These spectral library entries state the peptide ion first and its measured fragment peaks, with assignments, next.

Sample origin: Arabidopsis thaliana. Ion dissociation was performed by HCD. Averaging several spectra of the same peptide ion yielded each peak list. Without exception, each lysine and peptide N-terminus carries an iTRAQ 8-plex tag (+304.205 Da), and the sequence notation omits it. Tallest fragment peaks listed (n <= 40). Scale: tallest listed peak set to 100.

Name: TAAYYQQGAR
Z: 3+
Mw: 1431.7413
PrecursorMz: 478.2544
mz: [101.070,110.071,129.066,135.708,136.075,136.445,145.101,153.108,158.092,163.097,163.111,175.118,181.096,201.184,203.183,207.113,219.194,229.130,240.097,257.124,286.151,292.129,297.119,299.139,303.176,362.230,388.246,406.256,414.206,431.234,433.270,449.300,459.283,520.336,542.266,548.330,559.293,683.399,711.392,722.356]
height: [3,4,2,3,100,3,3,2,8,7,3,14,4,6,3,2,3,2,3,3,3,3,4,3,6,5,16,10,4,8,2,3,6,4,6,19,9,2,4,8]
annotation: ["imm. Q",null,"int. GA",null,"imm. Y",null,null,null,"y1-17",null,null,"y1",null,null,null,null,null,"y2-17",null,"int. QQ","y3-17","int. YQ",null,null,"y3",null,null,"b1","y4-17","y4",null,"a2","b2-18","a3","y5-17","b3","y5","a4","b4","y6"]
Match confidence: 99%

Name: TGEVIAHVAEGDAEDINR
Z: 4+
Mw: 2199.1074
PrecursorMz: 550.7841
mz: [102.054,110.071,136.075,141.093,143.100,145.101,153.108,175.118,181.109,201.122,201.183,203.183,209.102,209.138,219.195,221.193,237.133,259.091,272.134,289.160,305.209,308.171,322.185,402.244,404.276,451.314,463.276,506.787,517.271,592.318,628.302,646.313,691.387,804.470,875.510]
height: [21,100,14,10,10,10,10,30,6,18,20,13,13,10,14,10,8,7,17,24,11,9,9,33,39,12,7,15,39,33,7,14,32,18,40]
annotation: ["imm. E","imm. H",null,null,null,null,null,"y1","int. AH-28",null,null,null,"int. AH","int. HV-28",null,null,"int. HV",null,"y2-17","y2","whole tag","int. AHV","int. IAH","y3",null,null,"b2","b7^2","y4","b3","y5-18","y5","b4","b5","b6"]
Match confidence: 99%

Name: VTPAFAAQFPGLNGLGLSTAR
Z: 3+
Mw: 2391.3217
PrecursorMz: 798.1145
mz: [109.462,109.470,109.481,155.081,171.047,175.118,200.102,292.687,404.276,487.313,505.323,604.336,673.413,774.442,820.481,888.490,891.519,1155.647]
height: [29,35,23,32,17,28,13,17,67,38,64,28,100,23,55,29,25,44]
annotation: [null,null,null,"int. PG",null,"y1","int. AQ",null,"b1","b2-18","b2","y6","b4","y8","b5","y9","b6","y12"]
Match confidence: 99%

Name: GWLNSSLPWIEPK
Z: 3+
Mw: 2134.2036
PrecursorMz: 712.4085
mz: [109.513,125.071,130.064,136.076,141.093,143.099,145.103,145.108,147.109,159.091,161.109,201.183,203.183,205.190,219.194,221.193,223.201,256.143,272.176,274.687,284.138,305.209,362.231,397.225,451.313,520.313,548.349,633.398,659.395,661.393,775.435,844.454,862.464,913.486,921.501,931.490,949.500,950.524,1044.572,1062.587]
height: [13,29,16,11,15,9,12,13,7,26,6,43,27,10,29,17,7,59,12,13,83,10,41,9,36,27,100,7,13,43,29,8,14,11,9,32,19,7,10,8]
annotation: [null,null,null,null,null,null,null,null,null,"imm. W",null,null,null,null,null,null,null,null,null,"y2^2",null,"whole tag","b1","int. LPW","y1","a2",null,"a3","y3-18","b3","b4","b5-18","b5",null,"a6","b6-18","b6",null,"b7-18","b7"]
Match confidence: 99%

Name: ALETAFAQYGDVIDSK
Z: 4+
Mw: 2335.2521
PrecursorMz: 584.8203
mz: [101.071,102.055,136.075,141.093,143.100,145.108,183.076,187.107,191.118,195.076,200.102,201.184,203.183,205.190,219.112,219.194,221.092,221.193,247.107,264.134,275.102,305.209,336.118,351.208,372.729,376.246,386.727,401.144,446.167,451.313,461.333,489.329,538.346,618.372,653.373,701.409,772.445,790.457,937.526]
height: [13,10,74,10,10,10,8,8,17,8,18,34,25,15,14,21,7,17,15,9,11,10,28,18,10,100,24,8,11,31,10,52,39,44,36,34,18,46,17]
annotation: ["imm. Q","imm. E","imm. Y",null,null,null,null,null,"int. AF-28",null,"int. AQ",null,null,null,"int. AF",null,"int. YG",null,null,null,null,"whole tag","int. YGD",null,null,"b1",null,null,null,"y1","a2","b2","y2","b3","y3","b4-18","b5-18","b5","b6"]
Match confidence: 99%

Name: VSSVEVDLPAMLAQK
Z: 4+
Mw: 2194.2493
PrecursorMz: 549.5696
mz: [102.054,104.052,106.672,106.704,106.736,109.459,109.480,109.492,141.024,141.050,141.102,145.102,166.725,169.097,171.051,183.112,184.160,184.194,184.230,201.122,201.184,219.193,250.708,300.135,361.020,361.119,404.277,451.312,473.298,491.312,560.328,562.345,564.094,578.339,650.410,677.403,763.489,806.453,1020.529,1173.881]
height: [25,22,26,22,19,23,40,26,39,21,65,16,19,91,18,26,18,46,19,23,53,41,38,46,100,24,67,65,27,32,62,25,38,54,39,30,17,50,27,17]
annotation: ["imm. E","imm. M",null,null,null,null,null,null,null,null,null,null,null,null,null,null,null,null,null,null,null,null,null,"int. PAM",null,null,"b1","y1","b2-18","b2","b3-18","y2-17",null,"b3","y3","b4","y4","b5","b7",null]
Match confidence: 99%